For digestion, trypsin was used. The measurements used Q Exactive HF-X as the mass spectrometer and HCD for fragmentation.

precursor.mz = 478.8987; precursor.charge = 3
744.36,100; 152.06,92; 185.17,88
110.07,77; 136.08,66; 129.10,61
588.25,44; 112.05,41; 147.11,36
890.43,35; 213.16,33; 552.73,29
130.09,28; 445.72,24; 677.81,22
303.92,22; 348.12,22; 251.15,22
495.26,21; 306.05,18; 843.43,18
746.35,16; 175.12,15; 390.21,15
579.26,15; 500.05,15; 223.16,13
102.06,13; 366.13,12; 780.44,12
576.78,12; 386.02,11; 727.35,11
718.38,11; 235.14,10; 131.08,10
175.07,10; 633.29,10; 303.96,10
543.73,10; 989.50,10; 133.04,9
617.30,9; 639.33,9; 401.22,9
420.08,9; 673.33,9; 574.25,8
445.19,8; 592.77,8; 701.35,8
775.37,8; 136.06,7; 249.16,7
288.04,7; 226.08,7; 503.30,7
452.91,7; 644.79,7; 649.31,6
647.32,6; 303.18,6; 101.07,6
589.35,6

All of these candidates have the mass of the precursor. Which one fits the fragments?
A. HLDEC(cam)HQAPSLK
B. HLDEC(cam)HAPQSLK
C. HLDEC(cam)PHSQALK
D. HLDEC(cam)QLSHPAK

C. Looking at matched b and y ions, we get 7 for A, 7 for B, 9 for C and 6 for D.

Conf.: 0.99
Explained peaks: 101.07: imm. Q, 102.06: imm. E, 110.07: imm. H, 129.10: y1-H2O, 130.09: y1-NH3, 133.04: imm. C(cam), 147.11: y1, 223.16: a2, 251.15: b2, 445.19: b7++, 543.73: b9-H2O++, 552.73: b9++, 588.25: b10++, 592.77: y10++, 644.79: b11++, 649.31: y11++, 780.44: y7